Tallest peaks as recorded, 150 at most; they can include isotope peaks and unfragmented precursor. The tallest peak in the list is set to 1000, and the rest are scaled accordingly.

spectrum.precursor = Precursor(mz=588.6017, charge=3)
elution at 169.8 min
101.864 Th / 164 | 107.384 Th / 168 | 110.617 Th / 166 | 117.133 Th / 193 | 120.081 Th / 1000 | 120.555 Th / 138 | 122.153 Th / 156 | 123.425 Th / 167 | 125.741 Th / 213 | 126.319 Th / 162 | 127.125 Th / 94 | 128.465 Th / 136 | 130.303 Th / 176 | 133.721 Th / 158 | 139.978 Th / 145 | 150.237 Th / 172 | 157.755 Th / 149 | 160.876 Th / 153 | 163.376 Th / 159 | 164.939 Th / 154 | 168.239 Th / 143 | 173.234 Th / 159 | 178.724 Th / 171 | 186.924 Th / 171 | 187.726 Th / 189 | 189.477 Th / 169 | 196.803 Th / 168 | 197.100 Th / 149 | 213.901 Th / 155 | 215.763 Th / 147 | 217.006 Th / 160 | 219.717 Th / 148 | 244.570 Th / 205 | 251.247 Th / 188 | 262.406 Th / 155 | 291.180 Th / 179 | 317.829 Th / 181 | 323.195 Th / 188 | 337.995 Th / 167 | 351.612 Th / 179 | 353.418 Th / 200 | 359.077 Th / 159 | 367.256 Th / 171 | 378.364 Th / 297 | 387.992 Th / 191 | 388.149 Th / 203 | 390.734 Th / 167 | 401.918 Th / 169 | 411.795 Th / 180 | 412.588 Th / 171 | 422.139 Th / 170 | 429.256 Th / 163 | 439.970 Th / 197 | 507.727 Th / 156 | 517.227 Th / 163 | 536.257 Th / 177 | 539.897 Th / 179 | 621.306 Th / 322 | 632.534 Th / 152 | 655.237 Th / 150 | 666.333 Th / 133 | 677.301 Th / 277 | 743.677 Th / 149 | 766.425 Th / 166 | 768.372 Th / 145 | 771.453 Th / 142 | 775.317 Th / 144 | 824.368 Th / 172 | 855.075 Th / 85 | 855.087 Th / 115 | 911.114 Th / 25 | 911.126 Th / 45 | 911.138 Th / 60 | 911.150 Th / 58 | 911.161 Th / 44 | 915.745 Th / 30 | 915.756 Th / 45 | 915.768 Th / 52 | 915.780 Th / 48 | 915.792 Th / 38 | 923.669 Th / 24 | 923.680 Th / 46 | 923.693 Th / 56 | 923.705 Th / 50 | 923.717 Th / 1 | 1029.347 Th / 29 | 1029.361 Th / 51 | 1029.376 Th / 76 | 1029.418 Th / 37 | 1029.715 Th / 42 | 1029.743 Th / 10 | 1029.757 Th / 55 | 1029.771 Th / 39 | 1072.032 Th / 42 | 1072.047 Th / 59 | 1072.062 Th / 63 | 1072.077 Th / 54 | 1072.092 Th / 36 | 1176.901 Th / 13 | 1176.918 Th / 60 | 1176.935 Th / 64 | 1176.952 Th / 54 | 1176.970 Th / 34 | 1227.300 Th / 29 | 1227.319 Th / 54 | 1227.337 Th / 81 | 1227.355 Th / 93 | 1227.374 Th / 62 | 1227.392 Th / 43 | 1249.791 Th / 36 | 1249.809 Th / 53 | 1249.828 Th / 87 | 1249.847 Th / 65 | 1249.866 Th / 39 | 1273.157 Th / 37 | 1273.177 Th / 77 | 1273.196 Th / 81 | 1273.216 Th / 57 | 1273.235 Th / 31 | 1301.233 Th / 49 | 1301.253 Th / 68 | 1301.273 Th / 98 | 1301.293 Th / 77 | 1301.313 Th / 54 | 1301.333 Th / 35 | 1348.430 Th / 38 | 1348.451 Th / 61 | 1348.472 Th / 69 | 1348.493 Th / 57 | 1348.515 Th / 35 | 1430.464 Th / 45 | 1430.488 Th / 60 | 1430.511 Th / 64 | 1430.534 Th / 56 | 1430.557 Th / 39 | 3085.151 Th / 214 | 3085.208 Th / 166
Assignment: [+229.1629]-EFDFDGFGVDAC[+57.0215]R
Confidence: probable
Modifications: a TMT 6/10/11-plex tag on the N-terminus and carbamidomethylation on C12
Monoisotopic mass: 1762.7824 Da
Intensity explained: 12%
Bonds covered: 4 of 12
From protein: non-specific serine/threonine protein kinase (MGAL_10B068449, A0A8B6CMY8)
Protein's organism: Mytilus galloprovincialis
Neutral mass: 1762.783 Da
Order not fixed by the main ion series: E1-D3, D5-G6, G8-R13
Ion assignments: [(120.081, "imm(F)"), (621.306, "b3"), (677.301, "y6"), (824.368, "y7"), (768.372, "b4"), (127.125, "reporter")]

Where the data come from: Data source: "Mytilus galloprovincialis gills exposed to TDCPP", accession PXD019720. Sample origin: Mytilus galloprovincialis. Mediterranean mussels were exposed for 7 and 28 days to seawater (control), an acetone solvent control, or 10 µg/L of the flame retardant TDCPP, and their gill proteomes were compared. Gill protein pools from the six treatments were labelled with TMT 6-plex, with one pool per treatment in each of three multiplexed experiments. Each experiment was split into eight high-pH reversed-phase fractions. Sample details: run type: fraction series; material: gills; mixed conditions: control, solvent control (acetone) and TDCPP 10 µg/L at 7 and 28 days; extract: high pH reversed-phase peptide fraction; fraction: fraction 3. Proteins were proteolysed with trypsin. Measured on LTQ Orbitrap Elite.